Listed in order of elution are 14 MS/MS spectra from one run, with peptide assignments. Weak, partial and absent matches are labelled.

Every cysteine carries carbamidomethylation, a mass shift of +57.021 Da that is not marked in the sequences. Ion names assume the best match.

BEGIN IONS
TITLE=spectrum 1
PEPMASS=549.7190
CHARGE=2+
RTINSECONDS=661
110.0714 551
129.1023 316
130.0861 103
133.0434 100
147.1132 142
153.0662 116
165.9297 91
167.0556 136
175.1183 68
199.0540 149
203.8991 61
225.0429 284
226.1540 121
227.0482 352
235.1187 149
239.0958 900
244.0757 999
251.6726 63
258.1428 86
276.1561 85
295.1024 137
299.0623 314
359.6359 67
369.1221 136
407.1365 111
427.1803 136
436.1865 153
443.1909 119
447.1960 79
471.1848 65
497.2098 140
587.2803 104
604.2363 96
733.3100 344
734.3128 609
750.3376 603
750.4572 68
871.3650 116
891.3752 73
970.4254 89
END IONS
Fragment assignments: none made
First choice: no confident match

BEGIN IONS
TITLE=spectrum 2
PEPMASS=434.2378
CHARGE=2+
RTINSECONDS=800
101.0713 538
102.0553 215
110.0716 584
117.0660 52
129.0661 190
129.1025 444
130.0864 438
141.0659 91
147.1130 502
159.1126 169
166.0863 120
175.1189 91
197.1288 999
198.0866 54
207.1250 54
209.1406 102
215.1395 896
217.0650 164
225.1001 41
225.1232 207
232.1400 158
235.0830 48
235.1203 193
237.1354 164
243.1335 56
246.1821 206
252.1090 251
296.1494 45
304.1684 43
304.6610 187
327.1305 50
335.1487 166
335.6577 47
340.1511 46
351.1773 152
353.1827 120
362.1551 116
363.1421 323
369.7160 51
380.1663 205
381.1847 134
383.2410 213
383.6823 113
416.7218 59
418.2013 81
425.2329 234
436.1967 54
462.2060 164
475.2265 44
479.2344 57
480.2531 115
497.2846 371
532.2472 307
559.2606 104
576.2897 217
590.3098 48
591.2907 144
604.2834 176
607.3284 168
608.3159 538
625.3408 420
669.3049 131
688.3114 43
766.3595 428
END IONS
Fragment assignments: 101.0713 [imm(Q)] | 102.0553 [a(1)] | 110.0716 [imm(H)] | 129.1025 [y(1)-H2O] | 130.0864 [y(1)-NH3] | 147.1130 [y(1)] | 209.1406 [internal HV-CO] | 215.1395 [a(2)] | 225.1232 [b(2)-H2O] | 237.1354 [internal HV] | 243.1335 [b(2)] | 246.1821 [y(2)] | 252.1090 [internal NH] | 304.6610 [y(5)-NH3++] | 351.1773 [internal NHV] | 353.1827 [b(3)-H2O] | 369.7160 [y(6)++] | 380.1663 [internal QNH] | 383.2410 [y(3)] | 425.2329 [prec-H2O++] | 479.2344 [internal QNHV] | 480.2531 [y(4)-NH3] | 497.2846 [y(4)] | 604.2834 [b(5)-H2O] | 608.3159 [y(5)-NH3] | 625.3408 [y(5)]
First choice: ELQNHVK
Confidence: 95%

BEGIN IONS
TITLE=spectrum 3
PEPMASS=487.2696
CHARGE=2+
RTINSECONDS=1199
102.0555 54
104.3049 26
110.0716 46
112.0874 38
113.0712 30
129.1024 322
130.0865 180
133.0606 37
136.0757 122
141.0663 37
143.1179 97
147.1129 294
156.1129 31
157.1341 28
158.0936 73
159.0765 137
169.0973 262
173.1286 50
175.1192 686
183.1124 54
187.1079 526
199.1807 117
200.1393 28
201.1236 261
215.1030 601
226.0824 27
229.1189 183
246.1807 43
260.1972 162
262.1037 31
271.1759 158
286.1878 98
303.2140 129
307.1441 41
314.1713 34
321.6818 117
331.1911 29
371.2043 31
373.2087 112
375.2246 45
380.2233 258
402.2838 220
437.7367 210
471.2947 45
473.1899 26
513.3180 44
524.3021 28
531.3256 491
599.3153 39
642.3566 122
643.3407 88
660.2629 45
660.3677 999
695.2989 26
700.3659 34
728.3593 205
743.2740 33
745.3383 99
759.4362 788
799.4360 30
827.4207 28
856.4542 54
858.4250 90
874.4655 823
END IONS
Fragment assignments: none made
First choice: not identified

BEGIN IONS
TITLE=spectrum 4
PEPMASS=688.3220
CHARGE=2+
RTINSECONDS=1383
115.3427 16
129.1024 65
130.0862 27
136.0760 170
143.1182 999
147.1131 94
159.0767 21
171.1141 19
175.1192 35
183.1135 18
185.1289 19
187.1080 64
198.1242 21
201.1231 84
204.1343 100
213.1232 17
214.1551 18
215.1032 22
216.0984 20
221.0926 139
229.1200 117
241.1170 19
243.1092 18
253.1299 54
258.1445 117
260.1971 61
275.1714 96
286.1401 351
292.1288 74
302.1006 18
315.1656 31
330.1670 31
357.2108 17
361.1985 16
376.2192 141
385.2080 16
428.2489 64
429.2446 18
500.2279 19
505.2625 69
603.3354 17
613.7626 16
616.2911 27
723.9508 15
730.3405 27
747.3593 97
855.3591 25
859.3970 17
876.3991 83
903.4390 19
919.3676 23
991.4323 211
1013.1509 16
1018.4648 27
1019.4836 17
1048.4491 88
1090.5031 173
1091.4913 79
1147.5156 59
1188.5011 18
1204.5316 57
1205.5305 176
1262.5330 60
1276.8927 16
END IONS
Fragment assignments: none made
First choice: unknown

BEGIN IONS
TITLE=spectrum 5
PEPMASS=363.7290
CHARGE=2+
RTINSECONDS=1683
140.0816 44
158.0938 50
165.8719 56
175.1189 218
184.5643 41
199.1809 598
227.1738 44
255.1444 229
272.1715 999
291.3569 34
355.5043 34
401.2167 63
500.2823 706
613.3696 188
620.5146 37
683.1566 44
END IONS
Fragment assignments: 199.1809 [a(2)] | 227.1738 [b(2)] | 500.2823 [y(6)] | 613.3696 [y(7)]
First choice: LIGPGAAK
Confidence: 55%
Competing matches: other 45%

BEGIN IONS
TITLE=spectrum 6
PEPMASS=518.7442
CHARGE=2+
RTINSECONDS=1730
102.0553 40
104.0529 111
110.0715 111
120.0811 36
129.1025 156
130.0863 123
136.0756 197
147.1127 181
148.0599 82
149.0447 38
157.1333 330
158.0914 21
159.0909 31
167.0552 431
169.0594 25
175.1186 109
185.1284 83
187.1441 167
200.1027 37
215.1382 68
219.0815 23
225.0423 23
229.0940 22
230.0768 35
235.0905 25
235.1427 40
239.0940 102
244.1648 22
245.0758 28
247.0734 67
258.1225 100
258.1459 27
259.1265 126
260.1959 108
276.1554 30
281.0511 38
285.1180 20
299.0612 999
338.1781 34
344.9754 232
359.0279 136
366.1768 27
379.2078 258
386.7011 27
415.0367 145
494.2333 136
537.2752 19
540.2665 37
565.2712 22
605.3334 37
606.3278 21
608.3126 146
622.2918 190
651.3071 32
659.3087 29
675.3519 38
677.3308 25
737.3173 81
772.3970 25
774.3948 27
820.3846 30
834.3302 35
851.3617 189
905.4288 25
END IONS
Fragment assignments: 102.0553 [imm(E)] | 104.0529 [imm(M)] | 110.0715 [imm(H)] | 129.1025 [y(1)-H2O] | 130.0863 [y(1)-NH3] | 136.0756 [imm(Y)] | 147.1127 [y(1)] | 219.0815 [a(2)] | 247.0734 [b(2)] | 258.1459 [y(2)-H2O] | 259.1265 [y(2)-NH3] | 276.1554 [y(2)] | 386.7011 [y(6)-H2O++] | 540.2665 [y(4)] | 659.3087 [y(5)-H2O] | 677.3308 [y(5)] | 772.3970 [y(6)-H2O] | 905.4288 [y(7)]
First choice: MDLHTYEK
Confidence: 90%
Likely also present: ALNDGADGFR/2 at m/z 518.25, with 175.1186 [y(1)] | 185.1284 [b(2)] | 379.2078 [y(3)] | 494.2333 [y(4)] | 565.2712 [y(5)] | 622.2918 [y(6)] | 737.3173 [y(7)] | 851.3617 [y(8)]

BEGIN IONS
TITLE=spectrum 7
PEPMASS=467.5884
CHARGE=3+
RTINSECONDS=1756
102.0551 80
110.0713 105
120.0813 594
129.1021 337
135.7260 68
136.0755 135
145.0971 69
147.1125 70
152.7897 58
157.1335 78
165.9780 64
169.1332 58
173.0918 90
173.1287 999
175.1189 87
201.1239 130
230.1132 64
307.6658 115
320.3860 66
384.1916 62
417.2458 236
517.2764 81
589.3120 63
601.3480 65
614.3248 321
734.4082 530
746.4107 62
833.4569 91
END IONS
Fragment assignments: none made
First choice: no reliable match

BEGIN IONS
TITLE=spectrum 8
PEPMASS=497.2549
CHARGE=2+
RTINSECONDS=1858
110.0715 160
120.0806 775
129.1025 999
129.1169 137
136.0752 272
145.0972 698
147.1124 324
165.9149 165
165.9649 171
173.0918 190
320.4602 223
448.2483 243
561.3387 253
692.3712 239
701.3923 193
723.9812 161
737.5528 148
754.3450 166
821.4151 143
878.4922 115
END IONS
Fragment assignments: 145.0972 [a(2)] | 173.0918 [b(2)] | 448.2483 [y(4)] | 561.3387 [y(5)] | 692.3712 [y(6)] | 821.4151 [y(7)]
First choice: TAEMISSVR
Confidence: 95%
Protein's organism: Bacillus amyloliquefaciens

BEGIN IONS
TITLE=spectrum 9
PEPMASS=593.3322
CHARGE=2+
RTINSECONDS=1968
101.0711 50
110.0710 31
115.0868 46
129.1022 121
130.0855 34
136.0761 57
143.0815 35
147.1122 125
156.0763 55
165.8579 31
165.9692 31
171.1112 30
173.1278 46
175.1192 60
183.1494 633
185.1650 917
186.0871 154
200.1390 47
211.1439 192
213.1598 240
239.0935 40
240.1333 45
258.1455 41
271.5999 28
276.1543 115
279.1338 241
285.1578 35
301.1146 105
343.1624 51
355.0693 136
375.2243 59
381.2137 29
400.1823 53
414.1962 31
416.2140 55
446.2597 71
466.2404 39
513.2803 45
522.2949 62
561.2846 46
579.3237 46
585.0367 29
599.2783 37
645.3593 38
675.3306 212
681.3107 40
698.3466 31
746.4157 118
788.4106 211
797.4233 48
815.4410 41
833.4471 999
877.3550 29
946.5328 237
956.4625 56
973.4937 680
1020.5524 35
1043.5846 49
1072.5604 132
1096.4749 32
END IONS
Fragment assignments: 101.0711 [imm(Q)] | 129.1022 [y(1)-H2O] | 130.0855 [y(1)-NH3] | 147.1122 [y(1)] | 171.1112 [internal AV] | 185.1650 [a(2)] | 186.0871 [internal GQ] | 213.1598 [b(2)] | 258.1455 [y(2)-H2O] | 276.1543 [y(2)] | 301.1146 [internal NDA] | 343.1624 [internal IND] | 375.2243 [y(3)] | 381.2137 [b(4)-NH3] | 400.1823 [internal NDAV] | 414.1962 [internal INDA] | 446.2597 [y(4)] | 561.2846 [y(5)] | 675.3306 [y(6)] | 788.4106 [y(7)] | 956.4625 [y(9)-NH3] | 973.4937 [y(9)] | 1072.5604 [y(10)]
First choice: IVGQINDAVEK
Confidence: 90%
Protein's organism: Bacillus amyloliquefaciens

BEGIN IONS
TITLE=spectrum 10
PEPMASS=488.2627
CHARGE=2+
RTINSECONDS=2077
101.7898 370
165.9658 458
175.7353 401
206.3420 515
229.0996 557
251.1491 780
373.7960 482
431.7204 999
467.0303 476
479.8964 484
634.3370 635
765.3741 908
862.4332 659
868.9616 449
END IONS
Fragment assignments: 431.7204 [y(8)++] | 634.3370 [y(6)] | 765.3741 [y(7)] | 862.4332 [y(8)]
First choice: IPMTSEGLK
Confidence: 85%
Competing matches: other 15%

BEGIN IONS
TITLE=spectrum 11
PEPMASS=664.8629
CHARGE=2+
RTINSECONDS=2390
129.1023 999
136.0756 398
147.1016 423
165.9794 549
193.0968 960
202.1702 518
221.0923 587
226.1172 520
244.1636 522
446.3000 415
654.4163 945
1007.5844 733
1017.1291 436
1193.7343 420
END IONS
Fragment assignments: 129.1023 [y(1)-H2O] | 136.0756 [imm(Y)] | 193.0968 [a(2)] | 221.0923 [b(2)] | 226.1172 [internal PQ] | 244.1636 [y(2)] | 654.4163 [y(6)] | 1007.5844 [y(9)]
First choice: GYTPQQPIISPK
Confidence: 90%

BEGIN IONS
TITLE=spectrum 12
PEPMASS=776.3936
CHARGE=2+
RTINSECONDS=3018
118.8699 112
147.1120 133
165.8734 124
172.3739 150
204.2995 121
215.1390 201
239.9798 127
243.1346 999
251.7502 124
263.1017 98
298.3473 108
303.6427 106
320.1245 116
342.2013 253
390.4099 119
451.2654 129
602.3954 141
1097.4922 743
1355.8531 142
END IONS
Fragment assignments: 147.1120 [y(1)] | 215.1390 [a(2)] | 243.1346 [b(2)] | 342.2013 [b(3)] | 1097.4922 [y(10)]
First choice: LEVLPGYQNNGYGK
Confidence: 85%
Competing matches: other 15%

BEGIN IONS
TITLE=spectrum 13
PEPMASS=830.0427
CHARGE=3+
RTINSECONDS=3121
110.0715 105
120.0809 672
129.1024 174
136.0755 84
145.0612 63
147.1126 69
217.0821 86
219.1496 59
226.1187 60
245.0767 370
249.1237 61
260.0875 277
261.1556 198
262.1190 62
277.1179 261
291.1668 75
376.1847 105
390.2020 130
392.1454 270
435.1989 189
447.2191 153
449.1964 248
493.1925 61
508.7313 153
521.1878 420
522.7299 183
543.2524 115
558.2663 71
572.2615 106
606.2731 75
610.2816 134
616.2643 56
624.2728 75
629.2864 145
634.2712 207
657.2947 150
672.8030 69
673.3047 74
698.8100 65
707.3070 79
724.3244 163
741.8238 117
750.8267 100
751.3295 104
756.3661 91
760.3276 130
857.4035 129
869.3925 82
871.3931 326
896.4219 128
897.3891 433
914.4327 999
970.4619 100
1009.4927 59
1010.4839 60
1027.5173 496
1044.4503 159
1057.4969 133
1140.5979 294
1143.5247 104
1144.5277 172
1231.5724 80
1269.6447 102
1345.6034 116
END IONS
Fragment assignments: none made
First choice: unknown
Seems to contain ions of: DEFELIGTVNHDGSK/2 at m/z 830.90, with 147.1126 [y(1)] | 245.0767 [b(2)] | 291.1668 [y(3)] | 392.1454 [b(3)] | 521.1878 [b(4)] | 543.2524 [y(5)] | 634.2712 [b(5)] | 657.2947 [y(6)] | 756.3661 [y(7)] | 914.4327 [y(9)] | 1027.5173 [y(10)] | 1140.5979 [y(11)] | 1269.6447 [y(12)]

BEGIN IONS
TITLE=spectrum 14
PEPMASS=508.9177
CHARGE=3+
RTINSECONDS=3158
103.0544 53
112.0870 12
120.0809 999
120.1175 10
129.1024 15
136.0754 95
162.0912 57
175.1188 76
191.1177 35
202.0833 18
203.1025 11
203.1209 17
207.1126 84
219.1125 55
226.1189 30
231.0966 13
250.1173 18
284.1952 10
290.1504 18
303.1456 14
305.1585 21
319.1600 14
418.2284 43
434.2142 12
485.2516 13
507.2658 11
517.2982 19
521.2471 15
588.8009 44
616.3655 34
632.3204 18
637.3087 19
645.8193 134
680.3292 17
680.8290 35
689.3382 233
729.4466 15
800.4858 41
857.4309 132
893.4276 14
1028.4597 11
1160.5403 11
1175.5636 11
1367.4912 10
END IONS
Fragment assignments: none made
First choice: no peptide assigned
Seems to contain ions of: FAALVVVGDK/2 at m/z 509.80, with 219.1125 [b(2)] | 290.1504 [b(3)] | 319.1600 [y(3)] | 418.2284 [y(4)] | 517.2982 [y(5)] | 616.3655 [y(6)] | 729.4466 [y(7)] | 800.4858 [y(8)]

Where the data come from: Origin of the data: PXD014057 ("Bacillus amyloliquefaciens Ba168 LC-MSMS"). The sample material stems from Bacillus amyloliquefaciens. Protease for the digest: trypsin. Note that the instrument was Q Exactive.